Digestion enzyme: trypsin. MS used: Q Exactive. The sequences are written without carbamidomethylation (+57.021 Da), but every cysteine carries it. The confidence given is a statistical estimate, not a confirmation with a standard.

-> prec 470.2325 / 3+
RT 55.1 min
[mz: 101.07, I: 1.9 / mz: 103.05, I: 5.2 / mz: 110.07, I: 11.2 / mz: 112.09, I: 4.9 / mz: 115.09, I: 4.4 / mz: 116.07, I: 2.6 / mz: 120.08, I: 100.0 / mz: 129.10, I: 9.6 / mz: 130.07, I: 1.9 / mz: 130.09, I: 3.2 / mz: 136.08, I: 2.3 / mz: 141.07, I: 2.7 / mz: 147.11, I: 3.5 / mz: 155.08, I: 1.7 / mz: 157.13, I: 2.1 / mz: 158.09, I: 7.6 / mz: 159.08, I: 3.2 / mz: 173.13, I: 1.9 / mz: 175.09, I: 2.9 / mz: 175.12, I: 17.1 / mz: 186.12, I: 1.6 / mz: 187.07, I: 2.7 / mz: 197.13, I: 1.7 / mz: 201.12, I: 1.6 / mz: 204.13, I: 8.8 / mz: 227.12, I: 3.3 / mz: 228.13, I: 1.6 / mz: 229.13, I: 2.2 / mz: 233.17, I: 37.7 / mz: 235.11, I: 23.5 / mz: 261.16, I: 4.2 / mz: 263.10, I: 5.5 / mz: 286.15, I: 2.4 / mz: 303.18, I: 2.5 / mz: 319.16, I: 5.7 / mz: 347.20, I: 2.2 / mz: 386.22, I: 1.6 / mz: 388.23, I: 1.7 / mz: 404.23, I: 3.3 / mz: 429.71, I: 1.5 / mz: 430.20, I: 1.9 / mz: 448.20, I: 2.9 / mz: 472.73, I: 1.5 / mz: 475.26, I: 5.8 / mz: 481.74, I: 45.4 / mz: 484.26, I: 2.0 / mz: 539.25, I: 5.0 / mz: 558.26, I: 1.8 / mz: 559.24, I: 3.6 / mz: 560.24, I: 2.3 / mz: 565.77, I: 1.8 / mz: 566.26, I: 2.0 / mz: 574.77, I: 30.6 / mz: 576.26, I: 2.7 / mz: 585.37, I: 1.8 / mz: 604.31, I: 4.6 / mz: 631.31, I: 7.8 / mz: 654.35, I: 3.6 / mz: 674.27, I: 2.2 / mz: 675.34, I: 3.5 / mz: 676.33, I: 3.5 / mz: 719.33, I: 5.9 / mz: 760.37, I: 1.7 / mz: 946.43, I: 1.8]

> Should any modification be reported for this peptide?
Negative.

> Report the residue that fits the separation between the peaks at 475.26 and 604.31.
A difference of 129.05 is observed; it matches glutamate (E), residue mass 129.04.

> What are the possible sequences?
FIADSRDEATGAR
Posterior probability: 0.99

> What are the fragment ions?
| m/z | ion |
|---|---|
| 175.12 | y1 |
| 303.18 | y3 |
| 404.23 | y4 |
| 475.26 | y5 |
| 604.31 | y6 |
| 719.33 | y7 |
| 481.74 | y9++ |
| 539.25 | y10++ |
| 574.77 | y11++ |
| 631.31 | y12++ |
| 261.16 | b2 |
| 158.09 | y1-NH3 |
| 229.13 | y2-NH3 |
| 286.15 | y3-NH3 |
| 386.22 | y4-H2O |
| 429.71 | y8-NH3++ |
| 472.73 | y9-H2O++ |
| 565.77 | y11-H2O++ |
| 566.26 | y11-NH3++ |
| 233.17 | a2 |
| 141.07 | internal-TG-H2O |
| 159.08 | internal-TG |
| 187.07 | internal-AD |
| 112.09 | imm R-NH3 |
| 120.08 | imm F |

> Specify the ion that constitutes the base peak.
The signal at m/z 120.08 is annotated imm F: the immonium ion of phenylalanine.

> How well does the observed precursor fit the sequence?
The error is +1.0 ppm, given a calculated m/z of 470.2320.